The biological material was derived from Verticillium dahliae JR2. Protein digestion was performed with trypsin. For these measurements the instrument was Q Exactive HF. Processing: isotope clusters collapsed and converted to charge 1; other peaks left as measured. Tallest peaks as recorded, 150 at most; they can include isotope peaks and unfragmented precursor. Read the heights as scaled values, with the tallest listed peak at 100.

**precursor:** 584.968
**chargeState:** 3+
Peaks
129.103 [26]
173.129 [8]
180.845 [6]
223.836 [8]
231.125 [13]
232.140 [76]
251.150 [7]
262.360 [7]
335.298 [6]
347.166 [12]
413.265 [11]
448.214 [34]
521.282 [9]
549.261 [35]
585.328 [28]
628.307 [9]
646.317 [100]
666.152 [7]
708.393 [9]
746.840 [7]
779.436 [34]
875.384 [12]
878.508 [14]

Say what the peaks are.
- 232.140: y2 +GR
- 347.166: y3 +N(+0.98)
- 448.214: y4 +T
- 549.261: y5 +T
- 646.317: y6 +P
- 875.384: y8 +ND
- 779.436: b7
- 878.508: b8 +V
- 628.307: y6-18
- 251.150: int HL

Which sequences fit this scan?
KHLIESAVNDPTTN(+0.98)GR
Probability correct: 0.99
Other possibilities: none in contention

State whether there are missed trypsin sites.
Uncut after K1; total 1.

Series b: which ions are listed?
b7 and b8.